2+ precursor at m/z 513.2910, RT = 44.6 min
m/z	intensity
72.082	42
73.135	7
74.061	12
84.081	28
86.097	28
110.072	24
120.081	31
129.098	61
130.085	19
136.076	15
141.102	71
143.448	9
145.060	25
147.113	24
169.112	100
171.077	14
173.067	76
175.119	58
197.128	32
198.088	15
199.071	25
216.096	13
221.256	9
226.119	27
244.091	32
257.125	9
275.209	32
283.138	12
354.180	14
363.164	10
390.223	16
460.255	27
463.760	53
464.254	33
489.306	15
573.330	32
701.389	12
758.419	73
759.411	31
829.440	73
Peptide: VPAGGALAVDR
Confidence: 99%
PTMs: none
Chemical formula: C44H76N14O14
Calculated monoisotopic mass: 1024.5665 Da
Backbone bonds with an ion: 7 of 10
Taxon: Streptococcus pneumoniae
Precursor neutral mass: 1024.567 Da
Order not shown by the fragments: G5-A6, A8-D10
Annotation: 758.419 is y8; 829.440 is y9; 175.119 is y1; 463.760 is y10^2; 72.082 is imm(V); 573.330 is y5; 197.128 is b2; 86.097 is imm(L/I); 226.119 is int PAG; 460.255 is y4; 354.180 is int PAGGA; 701.389 is y7; 283.138 is int PAGG; 257.125 is int AGGA

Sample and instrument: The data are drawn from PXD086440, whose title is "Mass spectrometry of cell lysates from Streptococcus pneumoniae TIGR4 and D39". The study covers Streptococcus pneumoniae TIGR4 and Streptococcus pneumoniae D39. Filtered lysates separated on Superdex 75 SEC; fractions 4-5 concentrated (10 kDa cutoff), run on 12% SDS-PAGE, Coomassie-stained bands excised and trypsin-digested; LC-MS/MS on Q Exactive HF. Recorded for this sample: strain: D39; genotype: wild type; material: cell lysate; extract: size-exclusion fractions 4-5, >10 kDa, SDS-PAGE band. Cleavage enzyme: trypsin. Data acquired on Q Exactive HF.